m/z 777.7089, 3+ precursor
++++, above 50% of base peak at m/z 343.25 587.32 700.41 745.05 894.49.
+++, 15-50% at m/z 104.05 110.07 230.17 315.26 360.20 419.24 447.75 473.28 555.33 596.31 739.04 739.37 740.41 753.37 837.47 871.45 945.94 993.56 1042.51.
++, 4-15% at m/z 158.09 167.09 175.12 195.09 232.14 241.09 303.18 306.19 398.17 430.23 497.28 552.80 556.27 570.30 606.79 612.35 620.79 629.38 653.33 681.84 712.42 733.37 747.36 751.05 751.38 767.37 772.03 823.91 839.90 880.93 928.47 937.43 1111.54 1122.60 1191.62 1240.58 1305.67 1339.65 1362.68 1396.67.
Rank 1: [TMT6plex]-LPDGQMGNS[Phospho]EVGHLNIGAGR 99%
Elemental formula: C91[13C]4H157N29[15N]O34PS; Precursor mass error: +0.3 ppm; Intensity explained: 87%; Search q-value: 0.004; From protein: 2,3-bisphosphoglycerate-independent phosphoglycerate mutase (gpmI, Q97L53); Location: 54-73; Residues whose order the peaks leave open: P2-D3
Ions assigned: precursor-H3PO4³⁺ at 745.05 | b1 at 343.25 | y9 at 894.49 | y7 at 700.41 | y6 at 587.32 | b5 at 740.41 | y4 at 360.20 | b3 at 555.33 | Imm-H at 110.07 | intact tag at 230.17 | y8²⁺ at 419.24 | a1 at 315.26 | y9²⁺ at 447.75 | b6 at 871.45 | y10 at 993.56 | y8 at 837.47 | y12-H3PO4²⁺ at 596.31 | Imm-M at 104.05 | y5 at 473.28 | y19-H3PO4²⁺ at 945.94 | b8 at 1042.51 | b7 at 928.47 | b13-H3PO4²⁺ at 767.37 | y10²⁺ at 497.28 | GH internal at 195.09 | GH-CO internal at 167.09 | y1 at 175.12 | b10-H3PO4 at 1240.58 | b4 at 612.35 | y14-H3PO4 at 1362.68 | y2 at 232.14 | b15-H3PO4²⁺ at 880.93 | b12-H3PO4 at 1396.67 | a5 at 712.42 | y14-H3PO4²⁺ at 681.84 | b9-H3PO4 at 1111.54 | y12-H3PO4 at 1191.62 | y17-H3PO4²⁺ at 839.90 | y13-H3PO4²⁺ at 653.33 | y3 at 303.18 | precursor-NH3³⁺ at 772.03 | b11-H3PO4 at 1339.65 | y15-H3PO4²⁺ at 747.36 | y11-H2O²⁺ at 552.80 | PDGQ internal at 398.17 | y11 at 1122.60 | y6-NH3 at 570.30 | b14-H3PO4²⁺ at 823.91 | y1-NH3 at 158.09 | y13-H3PO4 at 1305.67

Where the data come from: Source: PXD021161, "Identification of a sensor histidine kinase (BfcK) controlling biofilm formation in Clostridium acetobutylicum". Derived from Clostridium acetobutylicum. The digest was prepared with trypsin. Fragmentation: HCD; instrument: Q Exactive.